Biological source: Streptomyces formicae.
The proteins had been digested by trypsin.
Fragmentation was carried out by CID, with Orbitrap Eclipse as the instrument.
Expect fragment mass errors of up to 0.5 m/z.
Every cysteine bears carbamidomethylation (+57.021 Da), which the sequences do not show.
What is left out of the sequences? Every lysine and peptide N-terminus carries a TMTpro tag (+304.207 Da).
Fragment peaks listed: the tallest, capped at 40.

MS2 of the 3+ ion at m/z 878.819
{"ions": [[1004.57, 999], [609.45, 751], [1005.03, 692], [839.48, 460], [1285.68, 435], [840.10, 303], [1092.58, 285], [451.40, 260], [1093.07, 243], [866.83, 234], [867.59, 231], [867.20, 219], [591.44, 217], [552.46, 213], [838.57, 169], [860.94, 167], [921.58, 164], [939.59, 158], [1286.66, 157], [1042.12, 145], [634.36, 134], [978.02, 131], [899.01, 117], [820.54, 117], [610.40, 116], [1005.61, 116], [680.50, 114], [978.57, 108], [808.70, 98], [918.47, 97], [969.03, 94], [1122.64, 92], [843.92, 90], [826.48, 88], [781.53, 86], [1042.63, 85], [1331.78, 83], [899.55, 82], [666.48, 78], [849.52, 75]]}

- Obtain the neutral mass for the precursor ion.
  Evaluating 3 × (m/z − 1.00728) gives 2633.435 Da.

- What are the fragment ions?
  - y1, 451.40
- y2, 552.46
- y3, 609.45
- y4, 680.50
- y5, 781.53
- y6, 838.57
- y7, 939.59
- b9, 1122.64
- b10, 1285.68
- b15^2+, 899.01
- b17^2+, 978.02
- b19^2+, 1042.12
- b20^2+, 1092.58
- y3-H2O, 591.44
- y6-H2O, 820.54
- y7-H2O, 921.58
- y11-H2O^2+, 666.48
- b6-H2O, 849.52
- b10-H2O^2+, 634.36
- b14-H2O^2+, 839.48
- b17-H2O^2+, 969.03
- b18-H2O^2+, 1004.57
- y3 13C, 610.40
- b10 13C, 1286.66

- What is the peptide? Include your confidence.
  1. TTASTTPGTYPITVTGTAGTK: 0.99

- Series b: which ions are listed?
  b9, b10, b15, b17, b19 and b20.

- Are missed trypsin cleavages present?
  Missed sites: 0.